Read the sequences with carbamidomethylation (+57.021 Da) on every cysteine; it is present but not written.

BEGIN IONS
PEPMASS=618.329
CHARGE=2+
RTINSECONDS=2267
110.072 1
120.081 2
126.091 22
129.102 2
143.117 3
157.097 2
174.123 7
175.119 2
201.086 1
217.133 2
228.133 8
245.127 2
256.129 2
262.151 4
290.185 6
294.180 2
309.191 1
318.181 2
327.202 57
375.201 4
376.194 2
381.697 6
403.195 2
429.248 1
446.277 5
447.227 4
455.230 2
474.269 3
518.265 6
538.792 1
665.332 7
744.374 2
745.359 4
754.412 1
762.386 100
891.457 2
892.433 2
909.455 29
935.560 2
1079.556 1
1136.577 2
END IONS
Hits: {"VGK[Acetyl]FPFAANSR": 0.90, "[Acetyl]-VGKFPFAANSR": 0.10}
Formula: C57H86N16O15 | Explained intensity: 92% | Backbone bonds with an ion: 10 of 10 | From protein: Dihydrolipoyl dehydrogenase, mitochondrial (DLD, P09622) | Residues: 418-428 | Taxon: Homo sapiens | Precursor neutral mass: 1234.643 Da
Labelled peaks (top candidate): 120.081 [imm F], 126.091 [imm K(ac)-17], 129.102 [a2], 143.117 [imm K(ac)], 157.097 [b2], 175.119 [y1], 228.133 [GK[Acetyl] internal], 245.127 [y2-17], 262.151 [y2], 290.185 [K[Acetyl]F-28 internal], 309.191 [b3-18], 318.181 [K[Acetyl]F internal], 327.202 [b3], 375.201 [GK[Acetyl]F internal], 376.194 [y3], 381.697 [y7^2], 446.277 [a4], 447.227 [y4], 455.230 [y8^2], 474.269 [b4], 518.265 [y5], 665.332 [y6], 744.374 [y7-18], 745.359 [y7-17], 762.386 [y7], 892.433 [y8-17], 909.455 [y8], 1079.556 [y9], 1136.577 [y10]

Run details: Species sampled: Homo sapiens. Digestion was done with trypsin. Precursor fragmentation: HCD.